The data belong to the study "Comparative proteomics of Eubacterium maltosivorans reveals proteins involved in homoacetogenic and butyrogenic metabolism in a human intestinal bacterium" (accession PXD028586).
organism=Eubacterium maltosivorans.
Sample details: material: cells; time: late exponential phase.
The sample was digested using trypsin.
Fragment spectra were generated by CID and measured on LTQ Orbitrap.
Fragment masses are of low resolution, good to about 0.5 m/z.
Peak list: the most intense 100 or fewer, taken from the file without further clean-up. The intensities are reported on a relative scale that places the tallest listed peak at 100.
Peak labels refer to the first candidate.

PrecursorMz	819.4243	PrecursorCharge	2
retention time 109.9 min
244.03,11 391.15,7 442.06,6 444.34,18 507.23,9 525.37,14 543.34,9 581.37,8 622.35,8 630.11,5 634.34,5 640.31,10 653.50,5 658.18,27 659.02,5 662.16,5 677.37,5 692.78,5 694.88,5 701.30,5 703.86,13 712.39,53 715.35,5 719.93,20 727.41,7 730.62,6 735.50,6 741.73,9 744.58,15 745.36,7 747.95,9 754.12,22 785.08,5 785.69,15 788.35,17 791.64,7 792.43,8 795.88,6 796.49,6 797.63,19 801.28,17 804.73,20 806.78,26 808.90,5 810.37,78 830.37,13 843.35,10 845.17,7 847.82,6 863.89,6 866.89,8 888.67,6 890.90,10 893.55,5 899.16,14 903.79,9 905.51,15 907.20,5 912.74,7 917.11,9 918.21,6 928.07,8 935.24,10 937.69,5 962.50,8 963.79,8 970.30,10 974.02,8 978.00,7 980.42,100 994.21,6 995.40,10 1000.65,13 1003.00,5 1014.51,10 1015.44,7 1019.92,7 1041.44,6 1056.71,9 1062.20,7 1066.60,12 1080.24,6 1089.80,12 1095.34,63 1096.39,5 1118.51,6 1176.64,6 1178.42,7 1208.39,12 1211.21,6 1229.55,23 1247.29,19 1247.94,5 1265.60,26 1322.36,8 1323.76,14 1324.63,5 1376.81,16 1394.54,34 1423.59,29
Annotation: 244.03 y2; 391.15 y3; 442.06 y7^2; 543.34 b6; 640.31 b7-18; 658.18 b7; 659.02 b7 13C; 712.39 y13^2; 754.12 y6; 810.37 prec-18^2; 962.50 y8-18; 980.42 y8; 1095.34 y9; 1096.39 y9 13C; 1208.39 y10; 1229.55 b12-18; 1247.29 b12; 1265.60 y11; 1322.36 y12; 1394.54 b13; 1423.59 y13
What it could be: {"TLTGGLDPESLYFPK": "99%"}
Theoretical neutral mass: 1636.8348 Da | Precursor error: -0.5 ppm | Intensity explained: 44% | Protein: Transcription termination factor Rho (rho, A0A4P9CEK1) | Position in protein: 479-493 | Taxon: Eubacterium maltosivorans